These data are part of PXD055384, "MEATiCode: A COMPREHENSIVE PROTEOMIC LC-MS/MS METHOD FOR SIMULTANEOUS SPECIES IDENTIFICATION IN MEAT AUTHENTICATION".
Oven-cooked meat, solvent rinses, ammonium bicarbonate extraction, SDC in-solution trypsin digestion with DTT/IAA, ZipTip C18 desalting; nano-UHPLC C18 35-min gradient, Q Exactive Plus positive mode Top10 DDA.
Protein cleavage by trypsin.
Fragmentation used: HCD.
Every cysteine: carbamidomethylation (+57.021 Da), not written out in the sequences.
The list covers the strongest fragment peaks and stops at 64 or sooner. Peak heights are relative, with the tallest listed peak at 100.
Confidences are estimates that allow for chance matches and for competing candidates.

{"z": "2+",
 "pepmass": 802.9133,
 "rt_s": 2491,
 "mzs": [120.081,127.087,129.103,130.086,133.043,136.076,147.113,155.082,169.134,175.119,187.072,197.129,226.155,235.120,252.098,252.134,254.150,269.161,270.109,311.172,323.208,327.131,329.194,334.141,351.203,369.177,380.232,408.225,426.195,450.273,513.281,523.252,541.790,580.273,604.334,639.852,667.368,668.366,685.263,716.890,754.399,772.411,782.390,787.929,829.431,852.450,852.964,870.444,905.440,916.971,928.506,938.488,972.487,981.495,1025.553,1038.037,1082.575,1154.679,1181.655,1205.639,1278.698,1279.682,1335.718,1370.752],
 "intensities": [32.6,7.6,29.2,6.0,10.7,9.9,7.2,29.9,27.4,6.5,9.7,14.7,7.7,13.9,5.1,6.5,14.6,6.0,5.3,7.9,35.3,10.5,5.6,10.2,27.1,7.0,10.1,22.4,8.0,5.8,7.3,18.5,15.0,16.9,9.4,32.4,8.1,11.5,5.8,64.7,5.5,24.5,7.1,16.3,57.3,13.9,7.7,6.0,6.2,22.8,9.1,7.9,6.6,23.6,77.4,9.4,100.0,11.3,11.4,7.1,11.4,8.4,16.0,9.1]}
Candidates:
1. GDPGPVGPVGPAGAFGPR [99%]
Elemental formula: C72H109N21O21 | Theoretical neutral mass: 1603.8107 Da | Precursor mass error: +0.8 ppm | Explained intensity: 66% | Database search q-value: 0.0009 | Protein's organism: Gallus gallus | Measured neutral mass: 1603.812 Da | Residues the ladder does not order: G1-D2, P11-F15, G16-P17
Labelled peaks:
1082.58 y12
1025.55 y11
716.89 y16 2+
829.43 y9
120.08 immonium F
639.85 y14 2+
155.08 int. PG
169.13 int. PV-CO
351.20 int. PGPV
772.41 y8
408.23 int. PGPVG
523.25 b6
580.27 b7
1335.72 y15
541.79 y12 2+
197.13 int. PV
254.15 int. GPV
668.37 y15 2+
1278.70 y14
1181.66 y13
327.13 b4
928.51 y10
311.17 int. GPVG
127.09 int. PG-CO
513.28 y11 2+
252.13 int. PGP
175.12 y1
450.27 int. PVGPV
329.19 y3
270.11 b3
252.10 b3-H2O